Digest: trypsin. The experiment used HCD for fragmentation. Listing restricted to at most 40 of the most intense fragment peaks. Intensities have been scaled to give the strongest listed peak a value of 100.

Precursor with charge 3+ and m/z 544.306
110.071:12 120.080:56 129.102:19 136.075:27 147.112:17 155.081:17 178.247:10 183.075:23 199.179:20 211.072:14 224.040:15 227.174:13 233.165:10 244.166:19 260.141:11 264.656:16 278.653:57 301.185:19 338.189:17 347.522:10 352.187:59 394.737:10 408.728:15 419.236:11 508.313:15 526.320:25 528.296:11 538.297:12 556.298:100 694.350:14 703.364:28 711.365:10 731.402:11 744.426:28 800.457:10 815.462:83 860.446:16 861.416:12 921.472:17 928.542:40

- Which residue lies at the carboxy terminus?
  K, lysine.

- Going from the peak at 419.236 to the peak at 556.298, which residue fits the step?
  For a gap of 137.062, the match is histidine (H), with residue mass 137.059.

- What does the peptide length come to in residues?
  It contains 14 residues.

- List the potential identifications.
  RVYHFIATQTLGPK - very strong

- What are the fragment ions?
  imm. H	110.071
b2-NH3++	120.080
y1-H2O	129.102
imm. Y	136.075
y1	147.112
int. GP	155.081
y2	244.166
b4++	278.653
y3	301.185
b5++	352.187
b6++	408.728
b3	419.236
precursor-H2O+++	538.297
b4	556.298
b5	703.364
y7	744.426
y8	815.462
y9	928.542

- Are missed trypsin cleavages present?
  The count is 1, after R1.

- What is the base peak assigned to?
  m/z 556.298 is due to b4, that is, the first 4 residues (RVYH), charge 1+.

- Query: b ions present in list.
  b3, b4, b5 and b6.

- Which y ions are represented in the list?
  y1, y2, y3, y7, y8 and y9.